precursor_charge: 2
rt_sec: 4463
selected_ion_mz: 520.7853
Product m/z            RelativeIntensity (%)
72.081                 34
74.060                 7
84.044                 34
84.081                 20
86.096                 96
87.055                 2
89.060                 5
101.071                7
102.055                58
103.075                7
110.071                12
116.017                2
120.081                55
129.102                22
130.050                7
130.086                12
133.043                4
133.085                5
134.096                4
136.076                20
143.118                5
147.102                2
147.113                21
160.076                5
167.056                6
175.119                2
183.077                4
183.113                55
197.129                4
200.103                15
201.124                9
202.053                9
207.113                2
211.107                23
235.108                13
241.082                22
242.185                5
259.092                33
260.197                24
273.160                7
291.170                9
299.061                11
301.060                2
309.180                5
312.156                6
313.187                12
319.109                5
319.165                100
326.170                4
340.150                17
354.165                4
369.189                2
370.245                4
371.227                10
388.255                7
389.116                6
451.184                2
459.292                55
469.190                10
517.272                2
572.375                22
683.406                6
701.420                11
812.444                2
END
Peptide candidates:
- [Gln->pyro-Glu]-QVEEIAQLK: confident
Modifications: cyclisation to pyroglutamate on the N-terminus | Elemental formula: C46H77N11O16 | Mass error: +1.0 ppm | Share of listed intensity explained: 65% | Bonds covered: 7 of 8 | From protein: Large ribosomal subunit protein uL11 (rplK, P66052) | Position in protein: 104-112 | Precursor neutral mass: 1039.556 Da | Order not fixed by the main ion series: Q1-V2
Ion assignments: 72.081 -> imm. V | 84.044 -> a(1) | 84.081 -> imm. K-NH3 | 86.096 -> imm. L/I | 101.071 -> imm. Q | 102.055 -> imm. E | 129.102 -> y(1)-H2O | 130.086 -> y(1)-NH3 | 147.113 -> y(1) | 183.113 -> a(2) | 200.103 -> AQ internal | 211.107 -> b(2) | 241.082 -> EE-H2O internal | 242.185 -> y(2)-H2O | 259.092 -> EE internal | 260.197 -> y(2) | 312.156 -> a(3) | 313.187 -> IAQ internal | 340.150 -> b(3) | 370.245 -> y(3)-H2O | 371.227 -> y(3)-NH3 | 388.255 -> y(3) | 451.184 -> b(4)-H2O | 459.292 -> y(4) | 469.190 -> b(4) | 572.375 -> y(5) | 683.406 -> y(6)-H2O | 701.420 -> y(6) | 812.444 -> y(7)-H2O

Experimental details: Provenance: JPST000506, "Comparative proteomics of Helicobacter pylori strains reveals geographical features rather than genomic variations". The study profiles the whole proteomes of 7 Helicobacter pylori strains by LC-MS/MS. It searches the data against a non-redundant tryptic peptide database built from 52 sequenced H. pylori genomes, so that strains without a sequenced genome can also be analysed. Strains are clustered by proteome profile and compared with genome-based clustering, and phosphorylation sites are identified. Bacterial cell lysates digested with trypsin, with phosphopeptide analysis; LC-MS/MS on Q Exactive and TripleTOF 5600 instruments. Conditions of this sample: organism: Helicobacter pylori. The proteins underwent trypsin digestion.